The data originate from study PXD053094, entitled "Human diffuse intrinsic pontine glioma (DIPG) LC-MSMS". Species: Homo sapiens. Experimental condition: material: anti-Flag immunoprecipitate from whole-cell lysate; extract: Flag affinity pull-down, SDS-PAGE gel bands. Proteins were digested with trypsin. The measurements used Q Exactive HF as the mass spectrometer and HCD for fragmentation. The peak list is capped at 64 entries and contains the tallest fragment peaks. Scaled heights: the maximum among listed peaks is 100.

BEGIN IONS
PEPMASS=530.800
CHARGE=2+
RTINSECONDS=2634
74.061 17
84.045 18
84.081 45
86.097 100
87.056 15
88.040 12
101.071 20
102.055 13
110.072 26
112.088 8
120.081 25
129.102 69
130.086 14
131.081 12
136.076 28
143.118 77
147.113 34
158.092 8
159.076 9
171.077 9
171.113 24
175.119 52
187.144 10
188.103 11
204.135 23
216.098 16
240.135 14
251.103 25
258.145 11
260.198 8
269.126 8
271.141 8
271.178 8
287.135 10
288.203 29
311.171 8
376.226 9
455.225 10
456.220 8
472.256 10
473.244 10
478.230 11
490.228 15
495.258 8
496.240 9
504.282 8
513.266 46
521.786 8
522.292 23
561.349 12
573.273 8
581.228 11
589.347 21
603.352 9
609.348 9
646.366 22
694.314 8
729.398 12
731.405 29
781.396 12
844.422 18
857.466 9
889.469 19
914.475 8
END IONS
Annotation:
147.113: y1
204.135: y2
472.256: y5
589.347: b5
646.366: b6
857.466: b8
914.475: b9
129.102: y1-H2O
130.086: y1-NH3
455.225: y5-NH3
473.244: b4-NH3
561.349: a5
521.786: precursor-H2O++
522.292: precursor-NH3++
269.126: GPN internal
84.081: immonium K-NH3
86.097: immonium L/I
87.056: immonium N
112.088: immonium R-NH3
136.076: immonium Y
Candidates, best first: {"RYGLVGPNGK": "fairly high, 90%"}
Modified residues: none | Molecular formula: C47H77N15O13 | Monoisotopic mass: 1059.5825 Da | Cleavages seen: 4 of 9 | Species: Homo sapiens | Neutral mass: 1059.585 Da